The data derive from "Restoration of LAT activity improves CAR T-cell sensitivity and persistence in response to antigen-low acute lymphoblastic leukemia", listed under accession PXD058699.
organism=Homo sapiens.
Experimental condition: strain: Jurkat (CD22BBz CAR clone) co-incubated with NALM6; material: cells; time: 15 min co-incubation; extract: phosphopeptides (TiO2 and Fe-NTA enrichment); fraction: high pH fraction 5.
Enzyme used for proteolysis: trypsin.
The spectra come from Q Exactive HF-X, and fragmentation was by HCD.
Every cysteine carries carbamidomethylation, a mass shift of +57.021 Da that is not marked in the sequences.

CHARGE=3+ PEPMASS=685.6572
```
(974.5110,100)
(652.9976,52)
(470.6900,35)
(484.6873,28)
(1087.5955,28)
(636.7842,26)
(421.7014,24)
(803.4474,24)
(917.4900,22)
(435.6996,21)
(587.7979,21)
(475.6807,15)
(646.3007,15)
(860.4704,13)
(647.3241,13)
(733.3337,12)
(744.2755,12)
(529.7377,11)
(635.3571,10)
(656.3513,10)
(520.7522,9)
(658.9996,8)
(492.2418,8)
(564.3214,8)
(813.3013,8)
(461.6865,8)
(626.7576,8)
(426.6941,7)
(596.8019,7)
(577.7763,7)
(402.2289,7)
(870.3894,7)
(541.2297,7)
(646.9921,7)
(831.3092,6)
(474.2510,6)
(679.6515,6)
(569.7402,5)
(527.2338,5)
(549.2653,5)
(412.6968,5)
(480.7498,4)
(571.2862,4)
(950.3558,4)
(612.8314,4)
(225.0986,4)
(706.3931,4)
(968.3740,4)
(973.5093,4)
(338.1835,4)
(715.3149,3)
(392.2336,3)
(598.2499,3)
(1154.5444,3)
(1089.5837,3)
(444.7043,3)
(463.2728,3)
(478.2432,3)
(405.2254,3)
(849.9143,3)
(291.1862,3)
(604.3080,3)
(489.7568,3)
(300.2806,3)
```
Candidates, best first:
1. R(+6)QNS(ph)GDSHLGGGPAATAGGPR(+6) (prob. 0.99)
Modifications: a heavy SILAC label on R1, phosphorylation on S4 and a heavy SILAC label on R21; Calculated mass: 2053.9482 Da; Precursor mass error: +0.8 ppm; Bonds covered: 14 of 20; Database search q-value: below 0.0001; Protein: Sex comb on midleg-like protein 4 (SCML4, Q8N228); Location: 271-291; Protein's organism: Homo sapiens; Order taken from the database: R1-Q2, S4-D6, G18-R21
What each peak is:
225.0986 int SH
291.1862 b2+
338.1835 int SHL
392.2336 y4+
402.2289 y9++
405.2254 b3+
435.6996 b8-H3PO4++
463.2728 y5+
474.2510 b4-H3PO4+
475.6807 b8-H2O++
484.6873 b8++
492.2418 b9-H3PO4++
520.7522 b10-H3PO4++
541.2297 b9++
549.2653 b11-H3PO4++
564.3214 y6+
569.7402 b10++
577.7763 b12-H3PO4++
598.2499 b11++
612.8314 y14++
626.7576 b12++
635.3571 y7+
646.3007 b6-H3PO4+
652.9976 parent-H3PO4+++
656.3513 y15++
679.6515 parent-H2O+++
706.3931 y8+
733.3337 b7-H3PO4+
744.2755 b6+
803.4474 y9+
813.3013 b7-H2O+
831.3092 b7+
860.4704 y10+
870.3894 b8-H3PO4+
917.4900 y11+
950.3558 b8-H2O+
968.3740 b8+
974.5110 y12+
1087.5955 y13+
1154.5444 b12-H3PO4+